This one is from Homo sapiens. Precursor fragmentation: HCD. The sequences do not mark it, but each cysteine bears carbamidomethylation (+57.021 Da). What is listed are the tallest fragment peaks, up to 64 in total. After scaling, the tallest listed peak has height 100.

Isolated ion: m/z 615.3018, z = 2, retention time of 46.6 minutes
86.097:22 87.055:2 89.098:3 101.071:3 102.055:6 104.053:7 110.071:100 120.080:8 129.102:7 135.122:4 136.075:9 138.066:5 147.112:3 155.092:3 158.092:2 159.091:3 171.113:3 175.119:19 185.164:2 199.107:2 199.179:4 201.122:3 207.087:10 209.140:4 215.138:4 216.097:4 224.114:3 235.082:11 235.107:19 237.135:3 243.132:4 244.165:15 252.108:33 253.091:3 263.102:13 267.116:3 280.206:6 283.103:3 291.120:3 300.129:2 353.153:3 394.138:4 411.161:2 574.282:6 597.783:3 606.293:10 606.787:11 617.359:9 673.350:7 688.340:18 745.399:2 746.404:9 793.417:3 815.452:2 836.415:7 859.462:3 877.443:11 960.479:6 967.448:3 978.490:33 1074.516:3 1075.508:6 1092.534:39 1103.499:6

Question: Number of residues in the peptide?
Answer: 10 residues long.

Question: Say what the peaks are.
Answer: 175.119 (y(1)), 617.359 (y(5)), 746.404 (y(6)), 877.443 (y(7)), 978.490 (y(8)), 1092.534 (y(9)), 252.108 (b(2)), 353.153 (b(3)), 158.092 (y(1)-17), 960.479 (y(8)-18), 1074.516 (y(9)-18), 1075.508 (y(9)-17), 235.082 (b(2)-17), 224.114 (a(2)), 606.293 (precursor-18(2+)), 606.787 (precursor-17(2+)), 201.122 (int(SL)), 215.138 (int(LE-28)), 216.097 (int(NT)), 243.132 (int(LE)), 86.097 (immonium L/I), 87.055 (immonium N), 102.055 (immonium E), 104.053 (immonium M), 110.071 (immonium H)

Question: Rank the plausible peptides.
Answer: HNTMESLLER (prob. 99%)

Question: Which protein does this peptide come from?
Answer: Synaptobrevin homolog YKT6 (YKT6, O15498), residues 154 to 163.

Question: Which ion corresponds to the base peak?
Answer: The annotation at m/z 110.071 is immonium H, which stands for the immonium ion of histidine.

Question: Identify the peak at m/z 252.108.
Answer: It is b(2) at m/z 252.108: the first 2 residues (HN), charge 1+.

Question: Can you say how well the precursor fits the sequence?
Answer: Using the theoretical m/z of 615.3008, one obtains an error of +1.6 ppm.